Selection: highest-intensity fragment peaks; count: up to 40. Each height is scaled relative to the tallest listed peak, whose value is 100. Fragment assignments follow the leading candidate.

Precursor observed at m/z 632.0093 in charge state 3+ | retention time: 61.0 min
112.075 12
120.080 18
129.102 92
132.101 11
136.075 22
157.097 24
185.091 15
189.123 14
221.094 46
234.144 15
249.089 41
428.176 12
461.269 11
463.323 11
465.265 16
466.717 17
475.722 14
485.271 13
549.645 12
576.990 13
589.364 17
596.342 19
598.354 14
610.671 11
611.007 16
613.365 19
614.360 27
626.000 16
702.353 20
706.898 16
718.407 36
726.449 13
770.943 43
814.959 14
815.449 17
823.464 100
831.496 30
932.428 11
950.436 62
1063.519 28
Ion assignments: y2 +KS 234.14, y4 +NL 461.27, y5 +K 589.36, y6 +E 718.41, y7 +I 831.50, y14^2 823.46, b2 +M[+15.9949]T 249.09, b8 950.44, b8^2 475.72, b9 +I 1063.52, b2-CH4SO 185.09, b8-H2O 932.43, b8-H2O^2 466.72, a2 221.09, prec-CH4SO^3 610.67, prec-H2O^3 626.00, int. IEKN 485.27, int. PTRFAE 702.35, F immonium 120.08, prec-CH4SO^3 isotope 611.01
Top candidate: M[+15.9949]TPTRFAEIIEKNLKS
How sure: fairly high
Next best: nothing close
Chemical formula: C83H140N22O26S
Error: +1.6 ppm
Matched intensity: 56%
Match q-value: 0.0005
From protein: Cytosol aminopeptidase (LAP3, P28838)
Protein positions: 210-225
Organism: Homo sapiens
Observed mass: 1893.006 Da

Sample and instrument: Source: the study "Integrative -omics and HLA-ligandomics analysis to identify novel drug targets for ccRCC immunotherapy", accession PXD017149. Taxon: Homo sapiens. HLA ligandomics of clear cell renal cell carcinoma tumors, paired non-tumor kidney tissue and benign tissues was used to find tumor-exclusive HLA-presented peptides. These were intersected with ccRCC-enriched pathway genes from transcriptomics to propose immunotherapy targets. Keep in mind that nobody digested this sample with a protease before measuring it. Mass spectrometer: LTQ Orbitrap. Fragmentation method: HCD.